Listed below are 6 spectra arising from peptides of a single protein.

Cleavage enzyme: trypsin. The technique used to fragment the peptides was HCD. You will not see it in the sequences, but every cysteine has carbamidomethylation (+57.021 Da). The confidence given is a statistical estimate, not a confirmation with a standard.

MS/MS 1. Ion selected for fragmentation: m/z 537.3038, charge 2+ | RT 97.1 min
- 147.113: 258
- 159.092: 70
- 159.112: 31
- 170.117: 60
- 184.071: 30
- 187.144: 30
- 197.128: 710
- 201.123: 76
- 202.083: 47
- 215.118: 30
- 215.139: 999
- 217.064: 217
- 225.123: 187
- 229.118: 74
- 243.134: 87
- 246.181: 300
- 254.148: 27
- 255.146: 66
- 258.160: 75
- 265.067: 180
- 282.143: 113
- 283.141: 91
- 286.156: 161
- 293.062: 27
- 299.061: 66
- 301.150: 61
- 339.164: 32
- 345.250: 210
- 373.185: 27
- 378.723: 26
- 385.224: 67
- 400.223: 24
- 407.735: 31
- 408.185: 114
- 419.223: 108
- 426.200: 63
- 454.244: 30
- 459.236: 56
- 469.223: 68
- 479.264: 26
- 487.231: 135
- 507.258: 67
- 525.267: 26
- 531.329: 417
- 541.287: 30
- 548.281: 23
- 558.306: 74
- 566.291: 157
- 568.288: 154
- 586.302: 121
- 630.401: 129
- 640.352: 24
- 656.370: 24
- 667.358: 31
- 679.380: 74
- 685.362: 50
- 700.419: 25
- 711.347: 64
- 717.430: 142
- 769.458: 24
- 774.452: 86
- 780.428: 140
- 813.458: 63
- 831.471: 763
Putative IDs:
  EIGGSVWVVK: 0.99
Assignments:
- 147.113: 258 y1
- 159.092: 70 immonium W
- 159.112: 31 ?
- 170.117: 60 ?
- 184.071: 30 int. GGS-H2O
- 187.144: 30 ?
- 197.128: 710 ?
- 201.123: 76 ?
- 202.083: 47 int. GGS
- 215.118: 30 ?
- 215.139: 999 a2
- 217.064: 217 ?
- 225.123: 187 b2-H2O
- 229.118: 74 ?
- 243.134: 87 b2
- 246.181: 300 y2
- 254.148: 27 ?
- 255.146: 66 ?
- 258.160: 75 int. VW-CO
- 265.067: 180 ?
- 282.143: 113 b3-H2O
- 283.141: 91 ?
- 286.156: 161 int. VW
- 293.062: 27 ?
- 299.061: 66 ?
- 301.150: 61 int. GGSV
- 339.164: 32 b4-H2O
- 345.250: 210 y3
- 373.185: 27 int. SVW
- 378.723: 26 y7-H2O++
- 385.224: 67 int. VWV
- 400.223: 24 ?
- 407.735: 31 ?
- 408.185: 114 ?
- 419.223: 108 ?
- 426.200: 63 b5-H2O
- 454.244: 30 ?
- 459.236: 56 ?
- 469.223: 68 ?
- 479.264: 26 ?
- 487.231: 135 ?
- 507.258: 67 ?
- 525.267: 26 b6-H2O
- 531.329: 417 y4
- 541.287: 30 ?
- 548.281: 23 ?
- 558.306: 74 ?
- 566.291: 157 ?
- 568.288: 154 ?
- 586.302: 121 ?
- 630.401: 129 y5
- 640.352: 24 ?
- 656.370: 24 ?
- 667.358: 31 ?
- 679.380: 74 ?
- 685.362: 50 ?
- 700.419: 25 ?
- 711.347: 64 b7-H2O
- 717.430: 142 y6
- 769.458: 24 ?
- 774.452: 86 y7
- 780.428: 140 ?
- 813.458: 63 y8-H2O
- 831.471: 763 y8

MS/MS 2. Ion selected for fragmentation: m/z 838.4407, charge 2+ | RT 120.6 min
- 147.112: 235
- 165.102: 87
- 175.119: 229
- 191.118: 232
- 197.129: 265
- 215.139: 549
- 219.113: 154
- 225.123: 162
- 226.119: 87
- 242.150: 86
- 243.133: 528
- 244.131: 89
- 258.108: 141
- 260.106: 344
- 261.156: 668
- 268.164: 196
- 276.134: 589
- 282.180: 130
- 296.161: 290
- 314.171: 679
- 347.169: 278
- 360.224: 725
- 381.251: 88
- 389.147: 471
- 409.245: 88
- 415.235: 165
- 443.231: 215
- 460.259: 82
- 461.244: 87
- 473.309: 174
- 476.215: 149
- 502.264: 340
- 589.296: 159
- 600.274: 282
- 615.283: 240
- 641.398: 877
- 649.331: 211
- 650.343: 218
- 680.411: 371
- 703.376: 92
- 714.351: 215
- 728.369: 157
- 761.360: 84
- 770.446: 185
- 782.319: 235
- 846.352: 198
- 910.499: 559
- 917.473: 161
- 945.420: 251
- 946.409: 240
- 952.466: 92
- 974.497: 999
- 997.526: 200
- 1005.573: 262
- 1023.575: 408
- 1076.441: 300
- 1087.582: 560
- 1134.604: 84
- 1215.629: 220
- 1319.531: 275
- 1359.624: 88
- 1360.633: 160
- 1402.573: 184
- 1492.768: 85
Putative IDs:
  ELAFQIGM(ox)EPAIVNK: 0.99
Assignments:
- 147.112: 235 y1
- 165.102: 87 ?
- 175.119: 229 ?
- 191.118: 232 int. AF-CO
- 197.129: 265 ?
- 215.139: 549 a2
- 219.113: 154 int. AF
- 225.123: 162 b2-H2O
- 226.119: 87 ?
- 242.150: 86 int. QI
- 243.133: 528 b2
- 244.131: 89 y2-NH3
- 258.108: 141 ?
- 260.106: 344 ?
- 261.156: 668 y2
- 268.164: 196 ?
- 276.134: 589 int. FQ
- 282.180: 130 int. PAI
- 296.161: 290 b3-H2O
- 314.171: 679 b3
- 347.169: 278 int. AFQ
- 360.224: 725 y3
- 381.251: 88 int. PAIV
- 389.147: 471 ?
- 409.245: 88 ?
- 415.235: 165 ?
- 443.231: 215 b4-H2O
- 460.259: 82 ?
- 461.244: 87 b4
- 473.309: 174 y4
- 476.215: 149 ?
- 502.264: 340 ?
- 589.296: 159 b5
- 600.274: 282 ?
- 615.283: 240 ?
- 641.398: 877 y6
- 649.331: 211 ?
- 650.343: 218 ?
- 680.411: 371 ?
- 703.376: 92 ?
- 714.351: 215 ?
- 728.369: 157 ?
- 761.360: 84 ?
- 770.446: 185 y7
- 782.319: 235 ?
- 846.352: 198 ?
- 910.499: 559 y9-CH4SO
- 917.473: 161 y8
- 945.420: 251 ?
- 946.409: 240 ?
- 952.466: 92 ?
- 974.497: 999 y9
- 997.526: 200 ?
- 1005.573: 262 ?
- 1023.575: 408 ?
- 1076.441: 300 ?
- 1087.582: 560 y10
- 1134.604: 84 ?
- 1215.629: 220 y11
- 1319.531: 275 ?
- 1359.624: 88 ?
- 1360.633: 160 ?
- 1402.573: 184 ?
- 1492.768: 85 ?

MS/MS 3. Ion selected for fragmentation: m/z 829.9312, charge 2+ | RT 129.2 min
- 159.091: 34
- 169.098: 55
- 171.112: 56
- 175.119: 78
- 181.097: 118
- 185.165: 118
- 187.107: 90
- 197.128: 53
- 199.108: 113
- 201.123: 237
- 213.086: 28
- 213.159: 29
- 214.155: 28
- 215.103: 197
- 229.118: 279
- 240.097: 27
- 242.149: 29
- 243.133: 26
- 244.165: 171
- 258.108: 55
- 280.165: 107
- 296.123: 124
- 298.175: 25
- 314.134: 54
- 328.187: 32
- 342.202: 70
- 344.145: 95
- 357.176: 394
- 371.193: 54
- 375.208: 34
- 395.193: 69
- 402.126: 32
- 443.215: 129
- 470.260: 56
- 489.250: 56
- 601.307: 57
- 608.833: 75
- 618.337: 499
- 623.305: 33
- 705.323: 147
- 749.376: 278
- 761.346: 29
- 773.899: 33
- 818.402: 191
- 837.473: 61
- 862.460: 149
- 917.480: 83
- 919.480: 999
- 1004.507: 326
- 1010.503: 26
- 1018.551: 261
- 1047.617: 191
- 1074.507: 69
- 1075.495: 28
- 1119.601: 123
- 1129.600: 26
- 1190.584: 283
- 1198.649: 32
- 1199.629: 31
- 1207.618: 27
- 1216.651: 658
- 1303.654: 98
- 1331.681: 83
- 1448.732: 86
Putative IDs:
  VDIDPTVGLMPFQAR: 0.99
Assignments:
- 159.091: 34 ?
- 169.098: 55 ?
- 171.112: 56 int. GL
- 175.119: 78 y1
- 181.097: 118 int. PT-H2O
- 185.165: 118 ?
- 187.107: 90 a2
- 197.128: 53 ?
- 199.108: 113 int. PT
- 201.123: 237 int. TV
- 213.086: 28 int. DP
- 213.159: 29 ?
- 214.155: 28 ?
- 215.103: 197 b2
- 229.118: 279 int. DI
- 240.097: 27 ?
- 242.149: 29 ?
- 243.133: 26 ?
- 244.165: 171 ?
- 258.108: 55 ?
- 280.165: 107 int. PTV-H2O
- 296.123: 124 int. DPT-H2O
- 298.175: 25 int. PTV
- 314.134: 54 int. DPT
- 328.187: 32 b3
- 342.202: 70 ?
- 344.145: 95 int. DID
- 357.176: 394 ?
- 371.193: 54 ?
- 375.208: 34 ?
- 395.193: 69 ?
- 402.126: 32 ?
- 443.215: 129 b4
- 470.260: 56 ?
- 489.250: 56 int. LMPF
- 601.307: 57 y5-NH3
- 608.833: 75 y11++
- 618.337: 499 y5
- 623.305: 33 b6-H2O
- 705.323: 147 ?
- 749.376: 278 y6
- 761.346: 29 ?
- 773.899: 33 ?
- 818.402: 191 ?
- 837.473: 61 ?
- 862.460: 149 y7
- 917.480: 83 ?
- 919.480: 999 y8
- 1004.507: 326 ?
- 1010.503: 26 ?
- 1018.551: 261 y9
- 1047.617: 191 ?
- 1074.507: 69 ?
- 1075.495: 28 ?
- 1119.601: 123 y10
- 1129.600: 26 ?
- 1190.584: 283 ?
- 1198.649: 32 y11-H2O
- 1199.629: 31 y11-NH3
- 1207.618: 27 ?
- 1216.651: 658 y11
- 1303.654: 98 ?
- 1331.681: 83 y12
- 1448.732: 86 ?

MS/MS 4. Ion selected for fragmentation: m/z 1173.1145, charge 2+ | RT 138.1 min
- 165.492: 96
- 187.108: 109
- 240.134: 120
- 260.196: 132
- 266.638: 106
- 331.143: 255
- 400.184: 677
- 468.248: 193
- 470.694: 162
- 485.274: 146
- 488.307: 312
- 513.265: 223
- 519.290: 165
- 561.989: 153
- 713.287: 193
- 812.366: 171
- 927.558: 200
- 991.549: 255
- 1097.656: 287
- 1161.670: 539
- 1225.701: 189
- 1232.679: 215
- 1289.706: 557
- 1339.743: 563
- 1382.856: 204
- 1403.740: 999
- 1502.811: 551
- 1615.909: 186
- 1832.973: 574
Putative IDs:
  LDGNIGCLVNGAGLAM(ox)ATLDIIK: 0.99
Assignments:
- 165.492: 96 ?
- 187.108: 109 ?
- 240.134: 120 ?
- 260.196: 132 y2
- 266.638: 106 ?
- 331.143: 255 int. IGC
- 400.184: 677 b4
- 468.248: 193 ?
- 470.694: 162 ?
- 485.274: 146 a5
- 488.307: 312 y4
- 513.265: 223 b5
- 519.290: 165 ?
- 561.989: 153 ?
- 713.287: 193 b7-NH3
- 812.366: 171 ?
- 927.558: 200 ?
- 991.549: 255 y9
- 1097.656: 287 y11-CH4SO
- 1161.670: 539 y11
- 1225.701: 189 ?
- 1232.679: 215 y12
- 1289.706: 557 y13
- 1339.743: 563 ?
- 1382.856: 204 ?
- 1403.740: 999 y14
- 1502.811: 551 y15
- 1615.909: 186 y16
- 1832.973: 574 y18

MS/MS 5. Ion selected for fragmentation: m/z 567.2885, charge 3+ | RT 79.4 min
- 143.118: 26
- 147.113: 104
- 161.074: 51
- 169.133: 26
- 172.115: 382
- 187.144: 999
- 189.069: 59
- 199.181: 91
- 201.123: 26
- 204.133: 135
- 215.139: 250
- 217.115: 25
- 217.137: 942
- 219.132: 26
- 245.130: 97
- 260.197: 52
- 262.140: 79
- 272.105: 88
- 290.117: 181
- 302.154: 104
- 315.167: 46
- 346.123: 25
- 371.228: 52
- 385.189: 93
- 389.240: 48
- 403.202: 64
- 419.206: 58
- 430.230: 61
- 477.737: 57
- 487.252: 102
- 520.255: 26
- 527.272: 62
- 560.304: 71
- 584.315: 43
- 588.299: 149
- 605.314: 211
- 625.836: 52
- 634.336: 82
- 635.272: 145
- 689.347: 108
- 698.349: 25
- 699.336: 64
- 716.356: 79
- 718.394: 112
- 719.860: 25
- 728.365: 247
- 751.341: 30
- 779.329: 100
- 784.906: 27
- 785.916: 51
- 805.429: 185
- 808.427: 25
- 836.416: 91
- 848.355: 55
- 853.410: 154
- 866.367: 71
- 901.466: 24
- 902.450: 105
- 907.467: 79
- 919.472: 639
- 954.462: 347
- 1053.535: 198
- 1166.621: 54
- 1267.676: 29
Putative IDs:
  MIGMTLVTHQTGPEGK: 0.99
Assignments:
- 143.118: 26 ?
- 147.113: 104 y1
- 161.074: 51 ?
- 169.133: 26 ?
- 172.115: 382 ?
- 187.144: 999 ?
- 189.069: 59 ?
- 199.181: 91 ?
- 201.123: 26 ?
- 204.133: 135 y2
- 215.139: 250 ?
- 217.115: 25 ?
- 217.137: 942 a2
- 219.132: 26 ?
- 245.130: 97 b2
- 260.197: 52 ?
- 262.140: 79 ?
- 272.105: 88 int. GMT-H2O
- 290.117: 181 int. GMT
- 302.154: 104 b3
- 315.167: 46 y3-H2O
- 346.123: 25 ?
- 371.228: 52 ?
- 385.189: 93 ?
- 389.240: 48 ?
- 403.202: 64 int. IGMT
- 419.206: 58 ?
- 430.230: 61 y4
- 477.737: 57 y9++
- 487.252: 102 y5
- 520.255: 26 ?
- 527.272: 62 y10++
- 560.304: 71 ?
- 584.315: 43 ?
- 588.299: 149 y6
- 605.314: 211 ?
- 625.836: 52 ?
- 634.336: 82 y12++
- 635.272: 145 ?
- 689.347: 108 ?
- 698.349: 25 y7-H2O
- 699.336: 64 y7-NH3
- 716.356: 79 y7
- 718.394: 112 ?
- 719.860: 25 y14-NH3++
- 728.365: 247 y14++
- 751.341: 30 ?
- 779.329: 100 ?
- 784.906: 27 y15++
- 785.916: 51 ?
- 805.429: 185 ?
- 808.427: 25 ?
- 836.416: 91 ?
- 848.355: 55 ?
- 853.410: 154 y8
- 866.367: 71 ?
- 901.466: 24 ?
- 902.450: 105 ?
- 907.467: 79 ?
- 919.472: 639 ?
- 954.462: 347 y9
- 1053.535: 198 y10
- 1166.621: 54 y11
- 1267.676: 29 y12

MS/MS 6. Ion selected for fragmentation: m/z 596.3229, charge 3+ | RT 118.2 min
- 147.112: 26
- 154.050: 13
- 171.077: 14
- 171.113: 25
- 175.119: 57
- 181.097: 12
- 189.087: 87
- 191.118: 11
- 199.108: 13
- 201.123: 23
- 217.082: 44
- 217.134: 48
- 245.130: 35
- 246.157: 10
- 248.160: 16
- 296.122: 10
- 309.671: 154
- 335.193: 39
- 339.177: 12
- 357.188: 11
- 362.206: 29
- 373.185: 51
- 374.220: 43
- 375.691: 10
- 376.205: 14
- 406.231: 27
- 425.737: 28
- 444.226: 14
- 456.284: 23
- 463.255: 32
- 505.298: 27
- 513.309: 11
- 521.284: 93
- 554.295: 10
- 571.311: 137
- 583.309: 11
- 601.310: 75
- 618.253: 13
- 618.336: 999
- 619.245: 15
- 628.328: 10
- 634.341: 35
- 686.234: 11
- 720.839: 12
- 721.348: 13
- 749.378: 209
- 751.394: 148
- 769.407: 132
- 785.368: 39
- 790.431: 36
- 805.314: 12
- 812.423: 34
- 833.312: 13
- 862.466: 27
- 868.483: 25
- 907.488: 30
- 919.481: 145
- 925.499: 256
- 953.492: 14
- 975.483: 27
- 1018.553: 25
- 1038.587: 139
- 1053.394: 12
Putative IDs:
  KVDIDPTVGLMPFQAR: 0.99
Assignments:
- 147.112: 26 ?
- 154.050: 13 ?
- 171.077: 14 ?
- 171.113: 25 int. GL
- 175.119: 57 y1
- 181.097: 12 int. PT-H2O
- 189.087: 87 ?
- 191.118: 11 ?
- 199.108: 13 int. PT
- 201.123: 23 int. TV
- 217.082: 44 ?
- 217.134: 48 int. PF-CO
- 245.130: 35 int. PF
- 246.157: 10 y2
- 248.160: 16 ?
- 296.122: 10 ?
- 309.671: 154 y5++
- 335.193: 39 ?
- 339.177: 12 ?
- 357.188: 11 y3-NH3
- 362.206: 29 ?
- 373.185: 51 int. PFQ
- 374.220: 43 y3
- 375.691: 10 ?
- 376.205: 14 b7-H2O++
- 406.231: 27 ?
- 425.737: 28 b8-H2O++
- 444.226: 14 int. PFQA
- 456.284: 23 b4
- 463.255: 32 b9++
- 505.298: 27 ?
- 513.309: 11 ?
- 521.284: 93 y4
- 554.295: 10 ?
- 571.311: 137 b5
- 583.309: 11 ?
- 601.310: 75 y5-NH3
- 618.253: 13 ?
- 618.336: 999 y5
- 619.245: 15 ?
- 628.328: 10 ?
- 634.341: 35 ?
- 686.234: 11 ?
- 720.839: 12 ?
- 721.348: 13 ?
- 749.378: 209 y6
- 751.394: 148 b7-H2O
- 769.407: 132 b7
- 785.368: 39 ?
- 790.431: 36 ?
- 805.314: 12 ?
- 812.423: 34 ?
- 833.312: 13 ?
- 862.466: 27 y7
- 868.483: 25 b8
- 907.488: 30 b9-H2O
- 919.481: 145 y8
- 925.499: 256 b9
- 953.492: 14 ?
- 975.483: 27 ?
- 1018.553: 25 y9
- 1038.587: 139 b10
- 1053.394: 12 ?

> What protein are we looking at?
Succinate--CoA ligase [ADP-forming] subunit beta (sucC, Q6MGW1, Bdellovibrio bacteriovorus).

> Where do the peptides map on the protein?
EIGGSVWVVK (37-46), MIGMTLVTHQTGPEGK (76-91), KVDIDPTVGLMPFQAR (146-161), VDIDPTVGLMPFQAR (147-161), ELAFQIGMEPAIVNK (162-176), LDGNIGCLVNGAGLAMATLDIIK (255-277).

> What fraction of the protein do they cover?
Residue count: 80 covered of 387 total (21%).